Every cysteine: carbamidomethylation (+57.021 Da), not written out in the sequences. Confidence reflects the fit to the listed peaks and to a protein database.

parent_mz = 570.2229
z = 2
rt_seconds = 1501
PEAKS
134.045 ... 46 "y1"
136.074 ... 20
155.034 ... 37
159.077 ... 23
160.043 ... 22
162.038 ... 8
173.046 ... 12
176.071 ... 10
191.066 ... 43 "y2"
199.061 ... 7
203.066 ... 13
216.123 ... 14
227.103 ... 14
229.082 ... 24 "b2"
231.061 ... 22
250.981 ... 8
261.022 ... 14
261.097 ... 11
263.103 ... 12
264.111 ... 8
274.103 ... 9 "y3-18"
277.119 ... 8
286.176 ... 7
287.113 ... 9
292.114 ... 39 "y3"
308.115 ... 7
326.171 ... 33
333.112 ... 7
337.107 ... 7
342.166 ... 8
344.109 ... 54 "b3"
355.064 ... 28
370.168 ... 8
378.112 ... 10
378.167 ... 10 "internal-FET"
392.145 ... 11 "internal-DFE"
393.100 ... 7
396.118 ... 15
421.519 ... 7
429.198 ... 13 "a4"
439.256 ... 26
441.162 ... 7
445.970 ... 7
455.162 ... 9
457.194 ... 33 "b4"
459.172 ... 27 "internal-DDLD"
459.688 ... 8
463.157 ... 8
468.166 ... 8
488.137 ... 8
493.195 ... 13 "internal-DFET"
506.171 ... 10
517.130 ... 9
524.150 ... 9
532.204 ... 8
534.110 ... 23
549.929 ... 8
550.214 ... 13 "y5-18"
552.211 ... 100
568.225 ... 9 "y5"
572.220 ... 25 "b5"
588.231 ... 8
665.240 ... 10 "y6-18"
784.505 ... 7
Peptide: [Acetyl]-ADDLDFETGD (secure)
Modifications: acetylation on the N-terminus; Chemical formula: C47H66N10O23; Calculated mass: 1138.4302 Da; Precursor error: +0.9 ppm; Matched intensity: 36%; Cleavages seen: 7 of 9; Precursor neutral mass: 1138.431 Da; Stretches of unproven order: A1-D2, F6-E7

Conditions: Sample origin: Homo sapiens. Recorded for this sample: strain: A375; material: melanoma cells; genotype: wild type; extract: MHC class I immunopeptides (mild acid elution); method: Orbitrap Astral, data dependent acquisition. Enzyme: none (no digestion step). Fragment ions were generated by HCD.